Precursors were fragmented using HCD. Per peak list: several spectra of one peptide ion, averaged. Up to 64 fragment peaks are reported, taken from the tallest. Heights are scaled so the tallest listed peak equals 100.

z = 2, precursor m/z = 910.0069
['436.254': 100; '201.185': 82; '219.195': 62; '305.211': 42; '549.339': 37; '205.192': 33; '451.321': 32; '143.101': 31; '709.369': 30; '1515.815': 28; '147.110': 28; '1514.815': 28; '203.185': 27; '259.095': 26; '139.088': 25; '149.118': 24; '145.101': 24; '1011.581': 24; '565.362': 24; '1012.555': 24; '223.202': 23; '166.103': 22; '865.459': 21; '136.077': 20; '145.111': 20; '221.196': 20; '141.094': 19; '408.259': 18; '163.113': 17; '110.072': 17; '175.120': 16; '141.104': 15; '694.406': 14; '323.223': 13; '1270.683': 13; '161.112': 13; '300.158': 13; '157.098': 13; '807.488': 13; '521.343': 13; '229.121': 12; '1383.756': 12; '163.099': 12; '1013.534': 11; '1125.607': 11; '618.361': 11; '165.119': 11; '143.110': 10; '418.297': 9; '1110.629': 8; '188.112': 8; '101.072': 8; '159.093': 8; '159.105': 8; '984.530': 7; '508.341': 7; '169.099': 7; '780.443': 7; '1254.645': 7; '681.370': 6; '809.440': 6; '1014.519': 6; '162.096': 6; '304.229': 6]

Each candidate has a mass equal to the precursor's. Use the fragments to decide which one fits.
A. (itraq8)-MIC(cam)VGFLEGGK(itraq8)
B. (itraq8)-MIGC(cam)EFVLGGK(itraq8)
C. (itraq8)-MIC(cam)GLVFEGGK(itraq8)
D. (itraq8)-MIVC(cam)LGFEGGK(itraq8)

It is A, (itraq8)-MIC(cam)VGFLEGGK(itraq8).

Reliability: confident
Peak assignments: 436.25: b1 | 305.21: cleaved tag | 549.34: b2 | 451.32: y1 | 709.37: b3 | 1011.58: y7 | 565.36: y3 | 865.46: b5 | 408.26: a1 | 694.41: y4 | 1270.68: y9 | 300.16: internal LEG | 807.49: y5 | 521.34: a2 | 1383.76: y10 | 1125.61: b7 | 508.34: y2 | 1254.65: b8 | 681.37: a3